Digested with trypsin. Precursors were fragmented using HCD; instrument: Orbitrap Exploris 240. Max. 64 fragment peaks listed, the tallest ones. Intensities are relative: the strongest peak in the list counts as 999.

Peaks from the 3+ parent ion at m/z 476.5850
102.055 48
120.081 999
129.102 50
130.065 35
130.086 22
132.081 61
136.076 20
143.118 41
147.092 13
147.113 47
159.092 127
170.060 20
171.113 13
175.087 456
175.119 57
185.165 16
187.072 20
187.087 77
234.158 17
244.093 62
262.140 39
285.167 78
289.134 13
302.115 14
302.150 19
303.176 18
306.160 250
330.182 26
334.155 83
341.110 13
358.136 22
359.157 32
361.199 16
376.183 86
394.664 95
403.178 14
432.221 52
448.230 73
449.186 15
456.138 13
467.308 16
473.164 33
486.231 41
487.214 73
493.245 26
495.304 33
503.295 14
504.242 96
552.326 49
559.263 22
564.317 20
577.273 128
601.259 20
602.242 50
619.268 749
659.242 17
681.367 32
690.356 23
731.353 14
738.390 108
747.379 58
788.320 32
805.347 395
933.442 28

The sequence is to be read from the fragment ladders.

The precursor is at m/z 476.5850, its charge is 3+, and its neutral mass is 1426.733 Da.

y ions, from the C-terminus, starting at water plus a proton (19.018):
y1 175.119: +156.101 = R
y2 361.199: +186.080 = W
y3 448.230: +87.031 = S
y4 577.273: +129.043 = E
y5 690.356: +113.083 = L/I
y6 747.379: +57.023 = G
y(n) 933.442: +186.063 = a gap consistent with W, or A + D, or E + G
What remains between the final y ion and the whole peptide (MH+)? 494.30 = an open gap

b series, read from the N-terminus, beginning at a proton (1.007):
b2 285.167: +284.160 = a gap consistent with Q + R
b4 495.304: +210.137 = a gap consistent with L/I + P
b5 552.326: +57.022 = G
b6 681.367: +129.041 = E
b7 738.390: +57.023 = G

Partial sequence: [284.160 Da][210.137 Da]GEGLESWR. Any L could be I.

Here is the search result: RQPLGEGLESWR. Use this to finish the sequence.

RQ weighs 284.160, for the gap of 284.160.
PL weighs 210.137, for the gap of 210.137.
Peptide mass: 1426.732 Da (calculated).

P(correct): 0.99
Annotation:
175.12	y1+ +R
361.20	y2+ +W
448.23	y3+ +S
577.27	y4+ +E
690.36	y5+ +L
747.38	y6+ +G
933.44	y8+ +GE
285.17	b2+ +RQ
495.30	b4+ +PL
552.33	b5+ +G
681.37	b6+ +E
738.39	b7+ +G
559.26	y4-H2O+
467.31	a4+
102.06	imm(E)
159.09	imm(W)